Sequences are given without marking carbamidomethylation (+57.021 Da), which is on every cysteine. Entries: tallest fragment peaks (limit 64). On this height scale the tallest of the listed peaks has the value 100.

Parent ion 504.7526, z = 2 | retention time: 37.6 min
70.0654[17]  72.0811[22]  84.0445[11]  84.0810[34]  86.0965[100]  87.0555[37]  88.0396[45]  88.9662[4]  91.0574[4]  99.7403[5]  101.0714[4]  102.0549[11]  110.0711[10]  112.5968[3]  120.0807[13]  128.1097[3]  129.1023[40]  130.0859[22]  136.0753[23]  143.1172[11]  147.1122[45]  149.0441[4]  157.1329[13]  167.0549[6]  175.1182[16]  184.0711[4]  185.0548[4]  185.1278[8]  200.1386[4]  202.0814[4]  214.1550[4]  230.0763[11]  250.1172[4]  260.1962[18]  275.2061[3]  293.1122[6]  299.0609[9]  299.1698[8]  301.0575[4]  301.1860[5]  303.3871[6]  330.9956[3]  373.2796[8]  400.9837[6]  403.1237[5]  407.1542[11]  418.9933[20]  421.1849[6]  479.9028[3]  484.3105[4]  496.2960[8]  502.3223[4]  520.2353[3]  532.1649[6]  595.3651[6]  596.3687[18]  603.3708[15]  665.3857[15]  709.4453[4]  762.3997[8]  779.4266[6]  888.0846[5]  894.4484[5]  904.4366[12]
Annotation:
84.0445  immonium E-H2O
84.0810  immonium K-NH3
86.0965  immonium L/I
87.0555  a1+
88.0396  immonium D
102.0549  immonium E
129.1023  y1-H2O+
130.0859  y1-NH3+
136.0753  immonium Y
147.1122  y1+
202.0814  a2+
230.0763  b2+
260.1962  y2+
373.2796  y3+
407.1542  int NYE
484.3105  y4-H2O+
502.3223  y4+
520.2353  int NYEL
665.3857  y5+
762.3997  y6-NH3+
779.4266  y6+
894.4484  y7+
Peptide call: NDNYELIK
Confidence in the match: secure
Modified residues: none
Mass error: -1.7 ppm
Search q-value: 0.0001
Species: Schistosoma mansoni
Precursor neutral mass: 1007.491 Da
Residues the ladder does not order: none

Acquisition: Source organism: Schistosoma mansoni. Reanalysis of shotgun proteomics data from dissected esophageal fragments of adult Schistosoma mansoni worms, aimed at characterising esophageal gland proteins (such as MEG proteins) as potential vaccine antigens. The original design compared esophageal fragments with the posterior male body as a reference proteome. The sample: material: esophageal fragment of adult worm; time: adult, 45 days after mouse infection. Proteins were proteolysed with trypsin. MS instrument: Q Exactive HF.